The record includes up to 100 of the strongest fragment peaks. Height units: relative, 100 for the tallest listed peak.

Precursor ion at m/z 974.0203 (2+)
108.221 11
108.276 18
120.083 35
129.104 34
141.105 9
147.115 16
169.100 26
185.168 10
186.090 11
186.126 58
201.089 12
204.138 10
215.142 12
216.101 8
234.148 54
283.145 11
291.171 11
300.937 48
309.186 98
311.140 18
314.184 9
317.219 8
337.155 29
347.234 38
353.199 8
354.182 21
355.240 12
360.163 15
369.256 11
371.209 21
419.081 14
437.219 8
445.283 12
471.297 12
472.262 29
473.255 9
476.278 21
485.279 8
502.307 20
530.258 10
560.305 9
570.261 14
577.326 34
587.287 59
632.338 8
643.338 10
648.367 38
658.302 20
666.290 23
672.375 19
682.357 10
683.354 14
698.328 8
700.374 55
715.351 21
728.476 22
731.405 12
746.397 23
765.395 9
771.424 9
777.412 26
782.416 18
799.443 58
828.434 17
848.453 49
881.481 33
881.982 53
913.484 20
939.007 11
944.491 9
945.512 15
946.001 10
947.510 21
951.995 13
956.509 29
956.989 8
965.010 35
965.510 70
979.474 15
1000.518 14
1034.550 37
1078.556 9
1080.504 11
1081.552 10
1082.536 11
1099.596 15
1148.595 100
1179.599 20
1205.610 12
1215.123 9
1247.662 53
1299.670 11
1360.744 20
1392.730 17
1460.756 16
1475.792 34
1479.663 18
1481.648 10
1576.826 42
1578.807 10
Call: ANK[Carbamidomethyl]TDLVNSVAEATELSK (70%) / [Carbamidomethyl]-ANKTDLVNSVAEATELSK (20%)
Source protein: HU family DNA-binding protein (hbs, A0A1D2JWY2); Position in protein: 2-19; Taxon: Brochothrix thermosphacta
Assigned peaks (first sequence): {"147.12": "y1+ +K", "234.15": "y2+ +S", "347.23": "y3+ +L", "476.28": "y4+ +E", "577.33": "y5+ +T", "648.37": "y6+ +A", "777.41": "y7+ +E", "848.45": "y8+ +A", "947.51": "y9+ +V", "1034.55": "y10+ +S", "1148.60": "y11+ +N", "1247.66": "y12+ +V", "1360.74": "y13+ +L", "1475.79": "y14+ +D", "1576.83": "y15+ +T", "881.48": "y16++ +K[Carbamidomethyl]", "186.09": "b2+ +AN", "371.21": "b3+ +K[Carbamidomethyl]", "472.26": "b4+ +T", "587.29": "b5+ +D", "700.37": "b6+ +L", "799.44": "b7+ +V", "913.48": "b8+ +N", "1000.52": "b9+ +S", "1099.60": "b10+ +V", "1299.67": "b12+ +AE", "129.10": "y1-H2O+", "560.31": "y5-NH3+", "353.20": "b3-H2O+", "354.18": "b3-NH3+", "570.26": "b5-NH3+", "682.36": "b6-H2O+", "683.35": "b6-NH3+", "782.42": "b7-NH3+", "672.38": "a6+", "965.01": "precursor-H2O++", "965.51": "precursor-NH3++", "201.09": "int. AE", "881.98": "y16++ M+1"}

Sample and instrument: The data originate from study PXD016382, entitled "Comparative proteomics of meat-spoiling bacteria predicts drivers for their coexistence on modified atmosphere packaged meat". The protease used was trypsin. The instrument in this experiment was Q Exactive HF-X; ions were fragmented by HCD.